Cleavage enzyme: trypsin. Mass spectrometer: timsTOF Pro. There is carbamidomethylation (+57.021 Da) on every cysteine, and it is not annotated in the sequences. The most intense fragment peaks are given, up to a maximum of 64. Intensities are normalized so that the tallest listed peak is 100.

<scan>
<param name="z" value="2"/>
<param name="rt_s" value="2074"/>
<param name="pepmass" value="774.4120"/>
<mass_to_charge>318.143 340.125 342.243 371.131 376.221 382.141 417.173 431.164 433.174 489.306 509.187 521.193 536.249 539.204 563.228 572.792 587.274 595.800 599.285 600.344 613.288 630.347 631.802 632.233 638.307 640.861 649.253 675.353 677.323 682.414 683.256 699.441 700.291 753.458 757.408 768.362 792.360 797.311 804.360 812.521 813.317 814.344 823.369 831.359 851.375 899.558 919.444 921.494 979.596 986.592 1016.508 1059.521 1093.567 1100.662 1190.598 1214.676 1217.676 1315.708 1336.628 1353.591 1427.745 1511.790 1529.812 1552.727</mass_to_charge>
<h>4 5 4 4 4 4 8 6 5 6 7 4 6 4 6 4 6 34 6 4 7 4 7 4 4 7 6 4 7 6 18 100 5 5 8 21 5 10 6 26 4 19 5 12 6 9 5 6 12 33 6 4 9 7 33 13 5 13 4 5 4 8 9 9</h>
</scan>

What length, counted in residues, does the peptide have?
The peptide is 14 residues long.

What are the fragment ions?
ion	m/z
y6	699.441
y9	986.592
y7	812.521
y11	1214.676
y12	1315.708
b8-H2O	831.359
y8	899.558
internal TNNS	417.173
b6	649.253
y6-NH3	682.414
b4-NH3	431.164
y4	489.306
y3	376.221
b10	1059.521
b6-NH3	632.233

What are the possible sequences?
* MTTNNSSIPILQTK (very high)

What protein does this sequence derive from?
Acyltransferase 3 (Fjoh_4804, A5FAG1), residues 1 to 14.